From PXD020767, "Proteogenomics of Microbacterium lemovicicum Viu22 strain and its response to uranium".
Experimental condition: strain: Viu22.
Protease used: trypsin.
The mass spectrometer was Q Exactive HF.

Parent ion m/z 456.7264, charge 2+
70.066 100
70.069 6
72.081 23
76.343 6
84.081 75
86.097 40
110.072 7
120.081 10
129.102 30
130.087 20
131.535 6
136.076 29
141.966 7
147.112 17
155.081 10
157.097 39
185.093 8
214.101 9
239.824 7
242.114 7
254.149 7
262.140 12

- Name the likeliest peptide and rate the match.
  SPGVYFDK
ID confidence: 0.98

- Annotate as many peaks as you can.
  70.066 imm. P | 72.081 imm. V | 84.081 imm. K-NH3 | 120.081 imm. F | 129.102 y1-H2O | 130.087 y1-NH3 | 136.076 imm. Y | 147.112 y1 | 155.081 int. PG | 157.097 a2 | 185.093 b2 | 242.114 b3 | 254.149 int. PGV | 262.140 y2

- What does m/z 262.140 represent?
  It is y2 at m/z 262.140: the last 2 residues (DK), charge 1+.

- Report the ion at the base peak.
  m/z 70.066 represents imm. P, namely the immonium ion of proline.

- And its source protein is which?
  DNA-directed RNA polymerase subunit beta (rpoB, A0A2T7WJE0, Microbacterium testaceum), residues 170 to 177; it is shared, with other genes numbering 2.

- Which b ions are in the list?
  b2 and b3.